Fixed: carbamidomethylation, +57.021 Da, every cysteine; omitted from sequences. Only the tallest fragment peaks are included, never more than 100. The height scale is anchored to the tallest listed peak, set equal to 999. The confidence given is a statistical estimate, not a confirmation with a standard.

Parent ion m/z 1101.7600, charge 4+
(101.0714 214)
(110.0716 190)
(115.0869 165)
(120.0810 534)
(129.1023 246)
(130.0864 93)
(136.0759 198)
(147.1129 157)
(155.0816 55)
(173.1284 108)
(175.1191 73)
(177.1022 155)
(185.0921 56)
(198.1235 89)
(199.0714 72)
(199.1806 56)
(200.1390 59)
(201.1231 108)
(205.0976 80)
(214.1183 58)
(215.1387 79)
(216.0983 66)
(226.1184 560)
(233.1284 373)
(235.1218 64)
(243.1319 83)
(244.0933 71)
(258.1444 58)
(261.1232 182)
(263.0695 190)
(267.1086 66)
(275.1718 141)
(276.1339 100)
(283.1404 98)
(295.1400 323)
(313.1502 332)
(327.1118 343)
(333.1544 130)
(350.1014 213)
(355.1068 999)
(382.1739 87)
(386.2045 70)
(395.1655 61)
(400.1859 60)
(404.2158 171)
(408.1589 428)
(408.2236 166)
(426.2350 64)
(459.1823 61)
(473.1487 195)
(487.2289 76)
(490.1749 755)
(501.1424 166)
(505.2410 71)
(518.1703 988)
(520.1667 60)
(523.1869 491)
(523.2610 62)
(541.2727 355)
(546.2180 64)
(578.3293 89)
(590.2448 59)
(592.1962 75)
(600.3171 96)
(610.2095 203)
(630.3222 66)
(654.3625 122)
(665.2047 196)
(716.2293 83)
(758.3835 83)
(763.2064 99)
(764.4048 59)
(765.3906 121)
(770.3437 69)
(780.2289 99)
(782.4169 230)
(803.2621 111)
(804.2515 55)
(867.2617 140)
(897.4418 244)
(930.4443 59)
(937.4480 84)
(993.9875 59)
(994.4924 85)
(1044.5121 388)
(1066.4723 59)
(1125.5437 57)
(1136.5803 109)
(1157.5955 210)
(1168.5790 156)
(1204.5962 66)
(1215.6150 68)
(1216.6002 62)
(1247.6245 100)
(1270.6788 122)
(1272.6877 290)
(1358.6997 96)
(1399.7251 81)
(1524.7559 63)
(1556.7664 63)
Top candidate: CNPYMDSPQSIGFQATISAPHM[+15.9949]HAYALELLFDQLHEGAK - weak, 50%; else CNPYM[+15.9949]DSPQSIGFQATISAPHMHAYALELLFDQLHEGAK - weak, 40%
Positional isomers that this scan does not fully resolve.
Protein: Protein-L-isoaspartate(D-aspartate) O-methyltransferase (PCMT1, P22061)
Taxon: Homo sapiens
Precursor neutral mass: 4403.011 Da
Fragment assignments, assuming the first: 147.1129 y1 +K; 275.1718 y3 +GA; 404.2158 y4 +E; 541.2727 y5 +H; 654.3625 y6 +L; 782.4169 y7 +Q; 897.4418 y8 +D; 1044.5121 y9 +F; 1157.5955 y10 +L; 1270.6788 y11 +L; 1399.7251 y12 +E; 1168.5790 y20++; 1247.6245 y22++ +SA; 129.1023 y1-H2O; 130.0864 y1-NH3; 200.1390 y2-H2O; 201.1231 y2-NH3; 258.1444 y3-NH3; 386.2045 y4-H2O; 523.2610 y5-H2O; 764.4048 y7-H2O; 765.3906 y7-NH3; 1136.5803 y20-CH4SO++; 1215.6150 y22-CH4SO++; 355.1068 b3-NH3; 518.1703 b4-NH3; 295.1400 internal-SPQ-H2O; 313.1502 internal-SPQ; 333.1544 internal-GFQ; 395.1655 internal-HEGA; 400.1859 internal-SPQS; 426.2350 internal-PQSI; 630.3222 internal-PQSIGF; 101.0714 immonium Q; 110.0716 immonium H; 120.0810 immonium F; 136.0759 immonium Y

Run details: The sample is from Homo sapiens. Sample details: material: primary fibroblasts; treatment: untreated control; extract: cytoplasmic fraction; method: LC-MS/MS data-dependent, Q Exactive, label-free. Enzymatic digestion was performed using trypsin. Peptides were fragmented with HCD.